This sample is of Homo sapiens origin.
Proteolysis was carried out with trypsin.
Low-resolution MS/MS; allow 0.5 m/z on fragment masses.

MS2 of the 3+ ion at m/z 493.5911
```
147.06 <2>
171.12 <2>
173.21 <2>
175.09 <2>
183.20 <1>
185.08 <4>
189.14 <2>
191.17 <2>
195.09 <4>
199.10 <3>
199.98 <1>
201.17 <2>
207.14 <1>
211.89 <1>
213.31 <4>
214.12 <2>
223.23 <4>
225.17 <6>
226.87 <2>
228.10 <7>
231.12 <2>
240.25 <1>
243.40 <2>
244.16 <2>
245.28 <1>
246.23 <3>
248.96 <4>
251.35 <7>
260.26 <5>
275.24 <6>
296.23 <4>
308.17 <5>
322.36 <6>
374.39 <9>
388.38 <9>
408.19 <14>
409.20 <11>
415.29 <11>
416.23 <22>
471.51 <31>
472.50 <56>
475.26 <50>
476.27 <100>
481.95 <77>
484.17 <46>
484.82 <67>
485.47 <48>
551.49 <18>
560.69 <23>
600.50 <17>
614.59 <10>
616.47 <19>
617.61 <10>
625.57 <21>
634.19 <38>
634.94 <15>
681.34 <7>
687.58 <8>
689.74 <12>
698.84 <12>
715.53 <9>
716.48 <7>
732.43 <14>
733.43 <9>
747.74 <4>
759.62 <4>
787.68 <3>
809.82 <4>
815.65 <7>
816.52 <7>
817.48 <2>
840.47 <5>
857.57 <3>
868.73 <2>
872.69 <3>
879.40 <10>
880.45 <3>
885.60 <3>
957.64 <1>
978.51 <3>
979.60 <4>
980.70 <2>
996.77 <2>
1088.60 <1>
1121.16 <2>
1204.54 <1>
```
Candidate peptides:
1) TE(-h2o)M(ox)ENEFVLIKK (25%)
2) TEM(ox)ENE(-h2o)FVLIKK (25%)
3) T(-h2o)EM(ox)ENEFVLIKK (20%)
4) TEM(ox)E(-h2o)NEFVLIKK (15%)
Organism: Homo sapiens
Annotated peaks for the first candidate:
147.06,y1
185.08,a2
213.31,b2
251.35,y4^2+
275.24,y2
374.39,y6^2+
388.38,y3
551.49,y9-H2O^2+
560.69,y9^2+
600.50,y5
634.19,y10^2+
689.74,y11^2+
732.43,b6
733.43,b6 isotope
747.74,y6
879.40,b7
880.45,b7 isotope
978.51,b8